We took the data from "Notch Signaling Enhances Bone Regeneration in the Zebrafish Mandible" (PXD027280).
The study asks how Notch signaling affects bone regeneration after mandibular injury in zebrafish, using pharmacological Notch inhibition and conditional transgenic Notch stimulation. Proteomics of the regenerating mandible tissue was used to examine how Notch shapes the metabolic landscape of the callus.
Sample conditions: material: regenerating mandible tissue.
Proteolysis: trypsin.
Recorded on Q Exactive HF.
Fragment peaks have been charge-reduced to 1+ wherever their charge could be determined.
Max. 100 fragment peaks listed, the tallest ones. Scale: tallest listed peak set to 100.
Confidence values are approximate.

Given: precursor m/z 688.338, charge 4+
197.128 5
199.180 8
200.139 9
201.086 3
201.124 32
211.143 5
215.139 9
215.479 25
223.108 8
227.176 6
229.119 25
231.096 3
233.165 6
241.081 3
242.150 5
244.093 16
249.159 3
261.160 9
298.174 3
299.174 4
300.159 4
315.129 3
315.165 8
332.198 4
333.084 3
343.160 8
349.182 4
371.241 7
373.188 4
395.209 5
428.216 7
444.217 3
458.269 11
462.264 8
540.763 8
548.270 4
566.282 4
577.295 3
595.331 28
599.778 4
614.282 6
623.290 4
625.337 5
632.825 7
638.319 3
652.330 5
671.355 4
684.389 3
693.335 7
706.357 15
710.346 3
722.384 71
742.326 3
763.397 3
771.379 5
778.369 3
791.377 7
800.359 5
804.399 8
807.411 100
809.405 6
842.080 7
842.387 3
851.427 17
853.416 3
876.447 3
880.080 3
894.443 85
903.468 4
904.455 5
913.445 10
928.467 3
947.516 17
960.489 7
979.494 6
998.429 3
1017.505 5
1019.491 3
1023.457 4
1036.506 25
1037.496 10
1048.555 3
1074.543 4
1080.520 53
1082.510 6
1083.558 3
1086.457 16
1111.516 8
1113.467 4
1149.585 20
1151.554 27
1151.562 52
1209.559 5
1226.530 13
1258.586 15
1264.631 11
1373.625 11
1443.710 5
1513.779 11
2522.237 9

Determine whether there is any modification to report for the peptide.
Negative.

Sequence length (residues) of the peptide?
A total of 24 residues.

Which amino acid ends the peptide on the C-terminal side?
R, that is, arginine.

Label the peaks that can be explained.
ion	m/z
internal PV	197.128
a2	201.124
b2	229.119
internal IF-CO	233.165
internal IF	261.160
y5++	298.174
internal NSL	315.165
internal FIA	332.198
y3	371.241
y7-H2O++	395.209
y4	458.269
y9++	540.763
y5	595.331
y11++	632.825
y6-NH3	693.335
y12++	706.357
y6	710.346
b14-H2O++	791.377
y7	807.411
y8-H2O	876.447
y8	894.443
y17++	1017.505
y9	1080.520
y10	1151.562
b11	1226.530
y11	1264.631
y22	2522.237

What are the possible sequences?
1) LDSSNSLGHEWIFIAWSPDHSPVR [very high]

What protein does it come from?
Twinfilin-1a isoform X1 (twf1a, A0AC58IUJ5), residues 73 to 96.

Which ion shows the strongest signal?
mz=807.411; ion=y7; description=the last 7 residues (PDHSPVR), charge 1+